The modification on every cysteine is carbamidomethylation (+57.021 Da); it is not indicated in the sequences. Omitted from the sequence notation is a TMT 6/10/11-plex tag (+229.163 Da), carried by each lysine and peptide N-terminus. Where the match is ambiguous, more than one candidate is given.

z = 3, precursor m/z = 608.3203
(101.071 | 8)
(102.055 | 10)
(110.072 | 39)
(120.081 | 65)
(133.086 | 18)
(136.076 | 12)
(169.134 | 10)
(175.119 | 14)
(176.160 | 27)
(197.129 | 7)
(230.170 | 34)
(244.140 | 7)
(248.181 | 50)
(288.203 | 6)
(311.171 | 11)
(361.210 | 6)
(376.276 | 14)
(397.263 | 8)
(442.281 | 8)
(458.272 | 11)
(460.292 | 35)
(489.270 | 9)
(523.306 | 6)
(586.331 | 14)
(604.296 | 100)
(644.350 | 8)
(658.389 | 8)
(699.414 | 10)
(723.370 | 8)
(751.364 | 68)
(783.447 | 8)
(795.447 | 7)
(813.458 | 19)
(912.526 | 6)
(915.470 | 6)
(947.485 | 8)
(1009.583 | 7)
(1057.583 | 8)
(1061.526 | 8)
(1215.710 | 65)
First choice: MQDFPVEIQLMSR
Estimated confidence: 0.95
Modified residues: only the fixed ones
Elemental formula: C77[13C]4H132N19[15N]O23S2
Calculated mass: 1821.9320 Da
Intensity explained: 43%
Backbone bonds with an ion: 6 of 12
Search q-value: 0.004
Protein: Transcription-repair-coupling factor (mfd, Q99WA0)
Neutral mass: 1821.939 Da
Order taken from the database: P5-V6, E7-S12
Fragment matches: 604.296 = b3; 751.364 = b4; 120.081 = imm. F; 230.170 = whole tag; 175.119 = y1; 102.055 = imm. E; 489.270 = b2; 723.370 = a4; 947.485 = b6; 101.071 = imm. Q; 244.140 = y2-H2O; 361.210 = b1

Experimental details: This sample is of Staphylococcus aureus origin. Sample details: tmt mix: ticagrelor doses and temperatures (2D thermal proteome profiling). Protease: trypsin. Spectra from Q Exactive.